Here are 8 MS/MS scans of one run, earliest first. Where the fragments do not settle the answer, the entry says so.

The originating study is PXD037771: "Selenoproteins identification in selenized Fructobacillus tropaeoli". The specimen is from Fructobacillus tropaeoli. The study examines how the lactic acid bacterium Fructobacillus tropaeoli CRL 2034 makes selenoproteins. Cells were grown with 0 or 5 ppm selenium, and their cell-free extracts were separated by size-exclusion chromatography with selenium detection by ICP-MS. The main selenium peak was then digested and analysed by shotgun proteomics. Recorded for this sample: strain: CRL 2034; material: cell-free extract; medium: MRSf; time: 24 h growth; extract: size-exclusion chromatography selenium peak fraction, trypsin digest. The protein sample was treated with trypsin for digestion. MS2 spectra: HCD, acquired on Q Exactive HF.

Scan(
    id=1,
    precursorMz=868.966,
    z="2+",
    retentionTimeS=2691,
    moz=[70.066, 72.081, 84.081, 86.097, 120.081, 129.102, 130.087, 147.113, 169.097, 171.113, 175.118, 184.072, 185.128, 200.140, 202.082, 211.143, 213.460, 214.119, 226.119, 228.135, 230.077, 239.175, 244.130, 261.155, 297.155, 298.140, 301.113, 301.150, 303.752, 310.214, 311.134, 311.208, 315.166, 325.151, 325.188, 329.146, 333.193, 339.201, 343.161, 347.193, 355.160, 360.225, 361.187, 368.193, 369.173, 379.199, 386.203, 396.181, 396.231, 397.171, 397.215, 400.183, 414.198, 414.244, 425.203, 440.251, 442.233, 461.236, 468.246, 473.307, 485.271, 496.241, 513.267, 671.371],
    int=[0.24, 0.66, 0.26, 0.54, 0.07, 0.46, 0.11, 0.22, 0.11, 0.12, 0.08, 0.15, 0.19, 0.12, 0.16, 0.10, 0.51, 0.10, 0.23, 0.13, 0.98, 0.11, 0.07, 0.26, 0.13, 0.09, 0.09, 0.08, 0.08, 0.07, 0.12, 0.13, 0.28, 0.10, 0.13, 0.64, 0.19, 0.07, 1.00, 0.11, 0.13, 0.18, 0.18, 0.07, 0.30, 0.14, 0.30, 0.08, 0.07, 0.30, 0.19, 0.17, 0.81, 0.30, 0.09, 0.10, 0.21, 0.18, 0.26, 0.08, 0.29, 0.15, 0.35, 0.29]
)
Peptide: VNN(+0.98)IAPGAINTPINAEK
Posterior probability: 70%
Other candidates: VN(+0.98)NIAPGAINTPINAEK (25%)
These differ only in where the modification sits.
Peak labels, assuming the first: 343.161: int(NN(+0.98)I), 414.198: int(NN(+0.98)IA), 72.081: immonium V, 329.146: b3, 86.097: immonium L/I, 129.102: y1-18, 513.267: b5, 671.371: y6, 485.271: a5, 84.081: immonium K-17, 70.066: immonium P, 226.119: int(APG), 147.113: y1, 442.233: b4, 461.236: y4, 496.241: b5-17, 325.188: int(PIN), 297.155: int(APGA), 311.134: b3-18, 130.087: y1-17, 347.193: y3, 214.119: b2, 425.203: b4-17, 301.150: a3, 339.201: int(IAPG)

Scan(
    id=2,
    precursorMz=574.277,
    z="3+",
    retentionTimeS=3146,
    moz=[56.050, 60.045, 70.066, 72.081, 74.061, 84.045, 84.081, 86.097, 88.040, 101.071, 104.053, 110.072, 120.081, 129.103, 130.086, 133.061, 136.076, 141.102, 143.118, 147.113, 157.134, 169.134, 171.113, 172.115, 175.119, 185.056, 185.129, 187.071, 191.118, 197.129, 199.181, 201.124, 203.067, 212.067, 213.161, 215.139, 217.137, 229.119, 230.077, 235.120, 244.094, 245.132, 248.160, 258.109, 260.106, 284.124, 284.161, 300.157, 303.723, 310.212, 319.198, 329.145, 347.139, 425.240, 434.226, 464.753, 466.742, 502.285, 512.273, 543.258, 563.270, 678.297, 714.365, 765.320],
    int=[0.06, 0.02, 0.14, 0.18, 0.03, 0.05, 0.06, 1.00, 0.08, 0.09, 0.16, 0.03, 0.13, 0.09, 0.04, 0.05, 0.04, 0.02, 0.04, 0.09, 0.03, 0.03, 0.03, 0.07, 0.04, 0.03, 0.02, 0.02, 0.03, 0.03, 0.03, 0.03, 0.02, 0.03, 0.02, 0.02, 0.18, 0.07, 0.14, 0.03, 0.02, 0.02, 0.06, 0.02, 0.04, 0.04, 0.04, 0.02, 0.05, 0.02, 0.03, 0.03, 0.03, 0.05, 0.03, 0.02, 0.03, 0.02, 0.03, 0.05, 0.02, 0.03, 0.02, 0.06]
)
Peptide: MQSPVLDALSDEDATK with an M+1 precursor
Posterior probability: 99%
Peak labels: 86.097: immonium L/I, 72.081: immonium V, 104.053: immonium M, 70.066: immonium P, 147.113: y1, 129.103: y1-18, 101.071: immonium Q, 88.040: immonium D, 229.119: int(LD), 248.160: y2, 84.081: immonium K-17, 765.320: y7, 543.258: b5, 84.045: immonium E-18, 425.240: int(PVLD), 130.086: y1-17, 284.161: int(SPV), 260.106: b2, 197.129: int(PV), 201.124: int(LS), 319.198: y3, 157.134: int(AL-28), 347.139: b3, 169.134: int(PV-28), 185.056: int(SD-18), 434.226: y4, 74.061: y1^2, 678.297: y6, 60.045: immonium S, 563.270: y5, 213.161: int(VL), 187.071: int(DA), 300.157: int(LDA), 310.212: int(PVL), 203.067: int(SD), 185.129: int(AL)

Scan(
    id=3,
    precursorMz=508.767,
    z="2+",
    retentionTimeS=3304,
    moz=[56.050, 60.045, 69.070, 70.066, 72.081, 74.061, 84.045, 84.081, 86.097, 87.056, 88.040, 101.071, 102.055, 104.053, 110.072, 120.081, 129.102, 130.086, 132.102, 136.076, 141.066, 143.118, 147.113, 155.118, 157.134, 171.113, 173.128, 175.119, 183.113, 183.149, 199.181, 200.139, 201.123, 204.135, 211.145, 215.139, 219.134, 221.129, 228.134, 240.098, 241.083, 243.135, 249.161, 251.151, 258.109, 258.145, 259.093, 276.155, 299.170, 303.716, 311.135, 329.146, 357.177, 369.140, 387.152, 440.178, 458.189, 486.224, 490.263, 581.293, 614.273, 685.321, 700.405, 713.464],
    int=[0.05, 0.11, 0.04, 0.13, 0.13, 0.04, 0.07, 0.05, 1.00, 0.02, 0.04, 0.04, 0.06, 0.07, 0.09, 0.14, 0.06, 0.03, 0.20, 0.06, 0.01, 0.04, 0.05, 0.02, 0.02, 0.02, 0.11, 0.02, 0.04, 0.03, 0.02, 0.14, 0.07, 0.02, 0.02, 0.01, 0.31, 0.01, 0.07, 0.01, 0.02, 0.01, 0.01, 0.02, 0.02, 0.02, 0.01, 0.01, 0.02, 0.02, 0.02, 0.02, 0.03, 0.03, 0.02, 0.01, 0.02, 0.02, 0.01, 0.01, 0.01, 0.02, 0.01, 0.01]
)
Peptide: NLEEQAISL
Posterior probability: 99%
Peak labels: 86.097: immonium L/I, 219.134: y2, 132.102: y1, 200.139: a2, 60.045: immonium S, 201.123: y2-18, 228.134: b2, 84.045: immonium E-18, 102.055: immonium E, 101.071: immonium Q, 369.140: int(EEQ-18), 357.177: b3, 87.056: a1, 486.224: b4, 387.152: int(EEQ), 311.135: int(EQA-18), 241.083: int(EE-18), 685.321: b6, 258.109: int(EQ), 329.146: int(EQA), 458.189: int(EEQA), 243.135: int(LE), 259.093: int(EE), 240.098: int(EQ-18), 215.139: int(LE-28), 614.273: b5

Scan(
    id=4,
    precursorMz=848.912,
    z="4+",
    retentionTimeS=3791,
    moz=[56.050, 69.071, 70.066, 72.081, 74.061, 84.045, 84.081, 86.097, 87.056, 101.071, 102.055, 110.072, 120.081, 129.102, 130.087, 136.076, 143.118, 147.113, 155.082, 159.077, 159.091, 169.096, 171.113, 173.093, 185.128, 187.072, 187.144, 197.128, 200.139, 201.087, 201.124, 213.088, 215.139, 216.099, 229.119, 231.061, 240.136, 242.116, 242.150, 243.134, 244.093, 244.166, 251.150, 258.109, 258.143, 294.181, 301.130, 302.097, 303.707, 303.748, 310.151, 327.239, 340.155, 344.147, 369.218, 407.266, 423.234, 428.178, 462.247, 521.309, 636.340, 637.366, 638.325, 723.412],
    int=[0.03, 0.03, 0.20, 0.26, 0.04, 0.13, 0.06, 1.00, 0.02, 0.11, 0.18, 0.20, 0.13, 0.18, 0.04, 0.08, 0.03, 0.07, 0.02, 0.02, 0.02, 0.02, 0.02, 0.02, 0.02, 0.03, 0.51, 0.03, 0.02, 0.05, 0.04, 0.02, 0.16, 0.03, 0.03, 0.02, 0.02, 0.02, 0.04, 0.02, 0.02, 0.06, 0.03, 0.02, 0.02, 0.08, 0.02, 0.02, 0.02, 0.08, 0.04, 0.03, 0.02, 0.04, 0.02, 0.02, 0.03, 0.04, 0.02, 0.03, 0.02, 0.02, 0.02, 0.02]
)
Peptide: TITAHLSQAEIDDAFDYHYHLSQVDNIFK with an M+1 precursor
Posterior probability: 90%
Peak labels: 86.097: immonium L/I, 187.144: a2, 72.081: immonium V, 110.072: immonium H, 102.055: immonium E, 129.102: y1-18, 215.139: b2, 84.045: immonium E-18, 120.081: immonium F, 101.071: immonium Q, 136.076: immonium Y, 294.181: y2, 147.113: y1, 84.081: immonium K-17, 201.087: int(AE), 74.061: y1^2, 130.087: y1-17, 344.147: int(IDD), 310.151: int(TAH), 201.124: int(LS), 229.119: int(ID), 216.099: int(SQ), 423.234: y7-18^2, 251.150: int(HL), 197.128: b2-18, 521.309: y4, 187.072: int(DA), 637.366: b6, 231.061: int(DD), 155.082: int(TA-18), 159.077: int(DA-28), 87.056: immonium N, 462.247: b9^2, 302.097: int(DDA), 301.130: int(YH), 173.093: int(TA), 407.266: y3, 243.134: int(EI), 636.340: y5

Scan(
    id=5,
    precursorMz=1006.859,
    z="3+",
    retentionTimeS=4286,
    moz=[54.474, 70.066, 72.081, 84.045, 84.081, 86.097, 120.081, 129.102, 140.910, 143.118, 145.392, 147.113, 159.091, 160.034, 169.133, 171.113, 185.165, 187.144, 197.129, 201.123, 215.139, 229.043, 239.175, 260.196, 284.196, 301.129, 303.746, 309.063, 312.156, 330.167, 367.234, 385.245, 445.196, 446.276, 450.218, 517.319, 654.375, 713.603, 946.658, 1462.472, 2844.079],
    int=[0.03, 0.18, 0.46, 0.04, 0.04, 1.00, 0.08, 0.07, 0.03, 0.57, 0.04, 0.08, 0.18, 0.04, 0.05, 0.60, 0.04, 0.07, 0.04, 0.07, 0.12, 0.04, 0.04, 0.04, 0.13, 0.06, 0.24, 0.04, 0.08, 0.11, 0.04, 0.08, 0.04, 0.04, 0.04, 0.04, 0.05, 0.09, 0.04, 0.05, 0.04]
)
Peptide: AVLTDLDNTLLAWNNPNGTPELHAWLK with an M+2 precursor
Posterior probability: 85%
Other candidates: none of these (15%)
Peak labels: 86.097: immonium L/I, 171.113: b2, 143.118: a2, 72.081: immonium V, 70.066: immonium P, 159.091: immonium W, 284.196: b3, 215.139: int(LT), 330.167: int(LTD), 312.156: int(LTD-18), 385.245: b4, 147.113: y1, 187.144: int(LT-28), 129.102: y1-18, 301.129: int(WN), 654.375: y5, 446.276: y3, 260.196: y2, 367.234: b4-18, 197.129: int(LT-18), 517.319: y4, 84.081: immonium K-17, 84.045: immonium E-18, 445.196: int(TDLD)

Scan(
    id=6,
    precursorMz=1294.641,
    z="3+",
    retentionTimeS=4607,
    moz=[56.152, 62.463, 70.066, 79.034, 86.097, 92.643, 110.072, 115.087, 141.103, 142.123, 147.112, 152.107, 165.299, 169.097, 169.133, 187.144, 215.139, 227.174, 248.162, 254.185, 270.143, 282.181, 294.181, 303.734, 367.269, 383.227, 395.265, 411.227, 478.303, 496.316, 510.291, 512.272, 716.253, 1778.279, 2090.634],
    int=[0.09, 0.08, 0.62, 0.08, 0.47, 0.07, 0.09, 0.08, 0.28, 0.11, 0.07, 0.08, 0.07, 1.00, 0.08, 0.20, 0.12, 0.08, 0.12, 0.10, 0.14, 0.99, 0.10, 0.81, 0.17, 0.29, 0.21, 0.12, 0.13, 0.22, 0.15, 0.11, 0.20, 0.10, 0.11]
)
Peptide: LTPALIDETMAETTEDVHAILFNYPNNPTGVTYTK with an M+2 precursor
Posterior probability: 55%
Other candidates: none of these (45%)
Peak labels: 282.181: int(PAL), 70.066: immonium P, 86.097: immonium L/I, 383.227: b4, 496.316: b5, 395.265: int(PALI), 187.144: a2, 510.291: int(PALID), 270.143: int(TPA), 478.303: b5-18, 248.162: y2, 215.139: b2, 411.227: y3, 512.272: y4, 294.181: b3-18, 110.072: immonium H, 147.112: y1

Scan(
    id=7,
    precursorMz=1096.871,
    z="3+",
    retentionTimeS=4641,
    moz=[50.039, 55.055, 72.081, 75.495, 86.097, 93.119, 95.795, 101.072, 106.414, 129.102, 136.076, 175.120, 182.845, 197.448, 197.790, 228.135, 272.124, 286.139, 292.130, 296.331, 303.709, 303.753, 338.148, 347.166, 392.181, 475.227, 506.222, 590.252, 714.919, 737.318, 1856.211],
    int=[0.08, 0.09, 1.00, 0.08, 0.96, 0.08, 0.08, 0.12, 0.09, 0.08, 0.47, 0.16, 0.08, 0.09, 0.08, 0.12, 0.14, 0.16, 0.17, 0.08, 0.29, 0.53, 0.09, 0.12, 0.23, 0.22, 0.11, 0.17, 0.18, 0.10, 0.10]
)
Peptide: QSLNDLGVYQVDGVLYDLGVSSVQFDQGDR with an M+2 precursor
Posterior probability: 60%
Other candidates: none of these (40%)
Peak labels: 72.081: immonium V, 86.097: immonium L/I, 136.076: immonium Y, 392.181: int(LYD), 475.227: y4, 292.130: int(YQ), 590.252: y5, 175.120: y1, 286.139: int(DLG), 272.124: int(VDG), 101.072: a1, 228.135: int(LN), 347.166: y3, 506.222: int(YQVD), 737.318: y6

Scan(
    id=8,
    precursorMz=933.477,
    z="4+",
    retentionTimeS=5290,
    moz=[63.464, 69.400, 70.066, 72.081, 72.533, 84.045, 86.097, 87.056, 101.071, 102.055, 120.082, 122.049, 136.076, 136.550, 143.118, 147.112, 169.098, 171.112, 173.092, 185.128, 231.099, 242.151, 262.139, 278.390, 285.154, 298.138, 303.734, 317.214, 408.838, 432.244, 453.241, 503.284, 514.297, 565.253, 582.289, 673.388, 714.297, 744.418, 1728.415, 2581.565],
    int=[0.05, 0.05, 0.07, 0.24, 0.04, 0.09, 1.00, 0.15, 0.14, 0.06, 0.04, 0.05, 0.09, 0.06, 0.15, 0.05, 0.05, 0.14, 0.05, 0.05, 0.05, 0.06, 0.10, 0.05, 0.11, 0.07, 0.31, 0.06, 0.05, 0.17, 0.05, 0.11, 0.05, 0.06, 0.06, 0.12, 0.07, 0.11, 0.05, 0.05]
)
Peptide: GLNPAELQDQVNQM(+15.99)TSQFTAEQLAAGLLAAVAGLDK with an M+2 precursor
Posterior probability: 85%
Other candidates: none of these (15%)
Peak labels: 86.097: immonium L/I, 72.081: immonium V, 432.244: y4, 87.056: immonium N, 143.118: a2, 101.071: immonium Q, 171.112: b2, 673.388: y7, 285.154: b3, 503.284: y5, 744.418: y8, 262.139: y2, 84.045: immonium E-18, 70.066: immonium P, 298.138: int(PAE), 242.151: int(LQ), 565.253: b6-17, 582.289: b6, 102.055: immonium E, 185.128: int(LA), 173.092: int(TA), 453.241: b5, 147.112: y1, 169.098: int(PA), 120.082: immonium F